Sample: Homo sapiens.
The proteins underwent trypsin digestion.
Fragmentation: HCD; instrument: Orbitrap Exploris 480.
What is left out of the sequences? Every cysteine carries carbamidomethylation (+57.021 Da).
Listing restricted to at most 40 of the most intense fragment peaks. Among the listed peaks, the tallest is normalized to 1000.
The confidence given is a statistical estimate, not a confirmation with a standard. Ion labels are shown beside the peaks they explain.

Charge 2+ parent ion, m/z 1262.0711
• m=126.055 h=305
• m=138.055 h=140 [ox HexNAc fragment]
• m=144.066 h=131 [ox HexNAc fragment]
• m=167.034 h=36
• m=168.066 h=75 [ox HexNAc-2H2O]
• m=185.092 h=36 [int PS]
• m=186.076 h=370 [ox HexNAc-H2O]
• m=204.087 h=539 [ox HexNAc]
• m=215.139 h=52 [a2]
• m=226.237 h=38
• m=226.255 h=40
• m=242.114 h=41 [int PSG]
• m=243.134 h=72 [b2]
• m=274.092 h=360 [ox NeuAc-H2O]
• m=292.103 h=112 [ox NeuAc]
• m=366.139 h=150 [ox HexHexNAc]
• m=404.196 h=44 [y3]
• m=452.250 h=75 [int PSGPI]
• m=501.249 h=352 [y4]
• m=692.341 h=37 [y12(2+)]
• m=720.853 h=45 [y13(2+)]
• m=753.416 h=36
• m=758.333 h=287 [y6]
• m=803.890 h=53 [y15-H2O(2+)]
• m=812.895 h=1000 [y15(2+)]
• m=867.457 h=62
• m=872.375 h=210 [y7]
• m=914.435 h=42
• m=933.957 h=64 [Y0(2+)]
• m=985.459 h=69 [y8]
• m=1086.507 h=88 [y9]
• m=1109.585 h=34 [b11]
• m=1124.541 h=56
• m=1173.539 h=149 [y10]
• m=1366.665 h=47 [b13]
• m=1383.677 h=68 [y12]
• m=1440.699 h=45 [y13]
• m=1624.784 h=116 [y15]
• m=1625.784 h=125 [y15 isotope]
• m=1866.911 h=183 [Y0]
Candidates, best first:
1. LEPSGPISTINPCPPCK + O-linked sugar of composition HexNAc1Hex1NeuAc1 (+656.228 Da) (site open) (highly likely)
Measured neutral mass: 2522.128 Da